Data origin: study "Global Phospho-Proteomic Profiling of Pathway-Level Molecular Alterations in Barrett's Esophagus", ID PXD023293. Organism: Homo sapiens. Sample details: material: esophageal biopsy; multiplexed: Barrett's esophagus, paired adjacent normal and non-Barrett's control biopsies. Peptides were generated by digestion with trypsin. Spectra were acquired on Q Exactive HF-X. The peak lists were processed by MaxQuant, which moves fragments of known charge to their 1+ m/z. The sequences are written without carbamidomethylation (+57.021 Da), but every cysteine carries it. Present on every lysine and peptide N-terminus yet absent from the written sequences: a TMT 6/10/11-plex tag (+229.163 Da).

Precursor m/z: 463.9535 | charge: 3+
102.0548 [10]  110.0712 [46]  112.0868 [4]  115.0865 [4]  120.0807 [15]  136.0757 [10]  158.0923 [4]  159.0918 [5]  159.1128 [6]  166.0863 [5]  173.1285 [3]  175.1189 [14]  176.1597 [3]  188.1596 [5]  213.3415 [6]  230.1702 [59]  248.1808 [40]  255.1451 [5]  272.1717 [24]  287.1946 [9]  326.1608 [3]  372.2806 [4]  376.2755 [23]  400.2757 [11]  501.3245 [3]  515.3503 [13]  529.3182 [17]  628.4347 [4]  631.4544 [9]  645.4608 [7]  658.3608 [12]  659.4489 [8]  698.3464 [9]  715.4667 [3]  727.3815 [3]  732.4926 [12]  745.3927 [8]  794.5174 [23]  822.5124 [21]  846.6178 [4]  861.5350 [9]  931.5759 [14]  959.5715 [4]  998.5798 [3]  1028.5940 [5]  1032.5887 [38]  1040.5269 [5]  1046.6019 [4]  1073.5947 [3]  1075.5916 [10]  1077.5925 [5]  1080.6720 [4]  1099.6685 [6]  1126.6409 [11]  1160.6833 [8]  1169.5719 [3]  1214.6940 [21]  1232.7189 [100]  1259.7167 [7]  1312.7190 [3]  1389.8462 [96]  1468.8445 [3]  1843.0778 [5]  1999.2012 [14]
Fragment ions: y1 +K (376.2755), y3 +LR (645.4608), y4 +S (732.4926), y5 +E (861.5350), b1 +G (287.1946), b2 +I (400.2757), b3 +E (529.3182), b4 +E (658.3608), b5 +S (745.3927), y2-NH3 (515.3503), y3-NH3 (628.4347), y4-NH3 (715.4667), b5-H2O (727.3815), a2 (372.2806), a3 (501.3245), prec (1389.8462), immonium E (102.0548), immonium R-NH3 (112.0868), cleaved tag (230.1702)
Match: GIEESLRK
Estimated confidence: firm
Modifications: only the fixed ones; Calculated monoisotopic mass: 1388.8393 Da; Error: -0.5 ppm; Matched intensity: 36%; Bond coverage: 6 of 7; Protein's organism: Homo sapiens; Order taken from the database: L6-R7